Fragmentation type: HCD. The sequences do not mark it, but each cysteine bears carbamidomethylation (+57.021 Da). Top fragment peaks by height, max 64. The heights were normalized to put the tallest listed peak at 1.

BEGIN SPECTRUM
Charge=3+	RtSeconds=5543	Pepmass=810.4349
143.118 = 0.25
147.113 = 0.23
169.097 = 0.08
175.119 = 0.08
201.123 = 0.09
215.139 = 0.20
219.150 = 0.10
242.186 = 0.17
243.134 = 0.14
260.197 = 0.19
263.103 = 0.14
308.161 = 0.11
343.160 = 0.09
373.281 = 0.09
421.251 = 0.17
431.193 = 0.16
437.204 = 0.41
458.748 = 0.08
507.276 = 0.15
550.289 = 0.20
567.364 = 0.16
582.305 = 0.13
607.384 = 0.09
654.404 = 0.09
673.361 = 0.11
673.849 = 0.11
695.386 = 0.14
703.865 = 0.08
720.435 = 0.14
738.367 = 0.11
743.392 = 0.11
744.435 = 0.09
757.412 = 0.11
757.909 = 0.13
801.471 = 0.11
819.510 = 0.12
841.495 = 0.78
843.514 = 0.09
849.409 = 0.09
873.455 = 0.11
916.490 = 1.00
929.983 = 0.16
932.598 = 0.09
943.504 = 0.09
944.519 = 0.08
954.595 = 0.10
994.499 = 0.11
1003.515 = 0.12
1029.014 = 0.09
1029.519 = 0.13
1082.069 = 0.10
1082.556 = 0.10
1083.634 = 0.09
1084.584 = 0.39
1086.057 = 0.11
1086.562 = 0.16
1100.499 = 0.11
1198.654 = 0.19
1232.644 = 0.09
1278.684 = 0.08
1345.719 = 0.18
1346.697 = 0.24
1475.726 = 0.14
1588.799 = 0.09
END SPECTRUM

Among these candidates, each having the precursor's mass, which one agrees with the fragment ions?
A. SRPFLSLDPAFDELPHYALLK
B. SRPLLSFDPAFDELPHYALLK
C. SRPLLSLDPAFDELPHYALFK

Answer: B
Count the b and y ions that match: 24 for A, 26 for B and 4 for C.

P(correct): 99%
Assignments:
147.11  y1
169.10  int(PA)
201.12  int(LS)
215.14  int(EL-CO)
242.19  y2-H2O
243.13  int(EL)
260.20  y2
263.10  int(FD)
373.28  y3
421.25  y7++
431.19  int(FDPA)
458.75  b8++
507.28  b9++
567.36  b5
582.31  int(PHYAL)
607.38  y5
654.40  b6
673.36  y11++
673.85  b12++
695.39  int(PHYALL)
738.37  b13++
744.44  y6
757.41  y13++
757.91  y13++ isotope
801.47  b7
841.50  y7
916.49  b8
954.60  y8
1029.01  b18++
1029.52  b18++ isotope
1083.63  y9
1084.58  b10
1198.65  y10
1345.72  y11
1346.70  b12
1475.73  b13
1588.80  b14